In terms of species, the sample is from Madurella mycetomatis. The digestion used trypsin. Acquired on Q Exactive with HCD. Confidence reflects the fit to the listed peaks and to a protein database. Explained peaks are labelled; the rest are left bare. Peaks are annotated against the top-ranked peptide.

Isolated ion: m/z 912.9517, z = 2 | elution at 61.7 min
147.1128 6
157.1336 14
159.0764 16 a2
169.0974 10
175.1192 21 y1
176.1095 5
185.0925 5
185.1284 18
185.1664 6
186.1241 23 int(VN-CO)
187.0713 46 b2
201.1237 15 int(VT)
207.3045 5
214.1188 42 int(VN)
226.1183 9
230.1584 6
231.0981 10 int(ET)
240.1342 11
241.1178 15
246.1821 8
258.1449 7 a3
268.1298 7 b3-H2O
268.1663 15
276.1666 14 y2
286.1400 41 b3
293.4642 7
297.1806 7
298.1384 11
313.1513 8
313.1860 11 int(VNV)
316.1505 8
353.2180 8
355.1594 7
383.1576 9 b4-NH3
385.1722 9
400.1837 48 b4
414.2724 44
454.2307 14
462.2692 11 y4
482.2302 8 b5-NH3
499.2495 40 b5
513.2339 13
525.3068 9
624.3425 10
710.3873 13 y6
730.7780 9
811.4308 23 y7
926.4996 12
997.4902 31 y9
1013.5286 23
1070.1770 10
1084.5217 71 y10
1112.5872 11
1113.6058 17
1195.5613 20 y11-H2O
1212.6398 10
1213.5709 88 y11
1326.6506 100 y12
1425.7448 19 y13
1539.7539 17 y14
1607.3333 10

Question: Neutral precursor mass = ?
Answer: With 1.00728 as the proton mass, (m/z − 1.00728) × 2 = 1823.889 Da.

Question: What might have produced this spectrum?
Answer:
* DAVNVIESGETTFSVTR	99%
Likely co-fragmented peptide: AILDSLVVSPTGEQPAVK, 2+, precursor 912.51. Ions: 147.1128 -> y1, 185.1284 -> b2, 246.1821 -> y2, 414.2724 -> y4, 926.4996 -> y9, 1013.5286 -> y10, 1112.5872 -> y11